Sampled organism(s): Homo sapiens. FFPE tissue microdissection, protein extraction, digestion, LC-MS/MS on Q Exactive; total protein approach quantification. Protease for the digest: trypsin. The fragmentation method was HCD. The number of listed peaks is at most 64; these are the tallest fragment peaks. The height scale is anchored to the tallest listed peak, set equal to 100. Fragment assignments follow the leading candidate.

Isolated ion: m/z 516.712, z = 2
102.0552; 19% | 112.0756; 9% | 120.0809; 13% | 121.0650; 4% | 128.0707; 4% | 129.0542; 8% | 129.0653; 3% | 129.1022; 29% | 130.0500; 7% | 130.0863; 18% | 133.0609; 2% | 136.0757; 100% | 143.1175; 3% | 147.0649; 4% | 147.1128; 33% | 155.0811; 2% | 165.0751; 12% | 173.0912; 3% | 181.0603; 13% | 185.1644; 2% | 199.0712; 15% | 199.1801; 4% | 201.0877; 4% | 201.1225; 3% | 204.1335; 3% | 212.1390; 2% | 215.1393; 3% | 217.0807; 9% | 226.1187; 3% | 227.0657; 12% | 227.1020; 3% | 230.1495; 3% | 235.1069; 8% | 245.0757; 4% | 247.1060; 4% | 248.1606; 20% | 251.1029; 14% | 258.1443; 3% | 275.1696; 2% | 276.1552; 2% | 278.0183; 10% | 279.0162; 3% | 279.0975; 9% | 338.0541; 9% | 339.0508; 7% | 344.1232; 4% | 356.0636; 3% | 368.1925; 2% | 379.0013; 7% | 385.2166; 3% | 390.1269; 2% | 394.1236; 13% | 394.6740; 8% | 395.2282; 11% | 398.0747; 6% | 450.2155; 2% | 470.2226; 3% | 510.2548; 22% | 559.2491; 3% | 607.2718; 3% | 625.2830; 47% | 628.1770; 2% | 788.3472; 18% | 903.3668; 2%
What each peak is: 136.0757 [Imm-Y], 625.2830 [y5], 147.1128 [y1], 129.1022 [y1-H2O], 510.2548 [y4], 248.1606 [y2], 102.0552 [a1], 130.0863 [y1-NH3], 788.3472 [y6], 251.1029 [int. DY-CO], 120.0809 [Imm-F], 394.1236 [int. DYD], 227.0657 [b2-H2O], 395.2282 [y3], 217.0807 [a2], 279.0975 [int. DY], 394.6740 [y6++], 245.0757 [b2], 230.1495 [y2-H2O], 607.2718 [y5-H2O], 903.3668 [y7], 390.1269 [b3-H2O]
Possible identities:
* EDYDDFTK - 99%
PTMs: none
Monoisotopic mass: 1031.4084 Da
Bonds covered: 7 of 7
Protein: Zinc finger CCCH domain-containing protein 4 (ZC3H4, Q9UPT8)
Residues: 215-222
Residues whose order the peaks leave open: none